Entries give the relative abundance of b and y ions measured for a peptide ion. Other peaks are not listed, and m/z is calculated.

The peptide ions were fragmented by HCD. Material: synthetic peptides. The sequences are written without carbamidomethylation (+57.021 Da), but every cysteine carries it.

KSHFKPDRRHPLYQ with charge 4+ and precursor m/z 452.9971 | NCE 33
(147.076 565) (y1) | (177.100 13) (b3^2) | (216.134 39) (b2) | (310.140 131) (y2) | (314.682 79) (b5^2) | (353.193 105) (b3) | (430.571 39) (b10^3) | (437.242 131) (y10^3) | (462.922 53) (b11^3) | (485.272 473) (y7^2)
(500.262 184) (b4) | (500.616 263) (b12^3) | (520.277 66) (y4) | (531.951 145) (y12^3) | (542.786 105) (y8^2) | (554.971 460) (b13^3) | (560.962 526) (y13^3) | (591.312 999) (y9^2) | (655.360 145) (y10^2) | (728.894 237) (y11^2)
(840.436 39) (b7)

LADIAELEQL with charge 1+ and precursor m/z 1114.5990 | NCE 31
(132.102 30) (y1) | (185.128 200) (b2) | (260.160 180) (y2) | (300.155 999) (b3) | (389.203 60) (y3) | (413.239 310) (b4) | (484.277 310) (b5) | (613.319 869) (b6) | (726.403 190) (b7) | (855.446 120) (b8)

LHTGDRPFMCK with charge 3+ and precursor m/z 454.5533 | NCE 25
(147.113 40) (y1) | (251.150 340) (b2) | (307.143 40) (y2) | (352.198 40) (b3) | (419.707 50) (y6^2) | (505.731 110) (y8^2) | (528.258 30) (b9^2) | (556.255 999) (y9^2) | (608.273 50) (b10^2) | (624.784 140) (y10^2)
(682.305 40) (y5)

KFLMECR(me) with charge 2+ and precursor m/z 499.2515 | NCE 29
(189.135 40) (y1) | (276.171 90) (b2) | (349.165 150) (y2) | (389.255 40) (b3) | (478.208 120) (y3) | (520.295 20) (b4) | (609.248 400) (y4) | (649.338 20) (b5) | (722.332 999) (y5) | (869.401 989) (y6)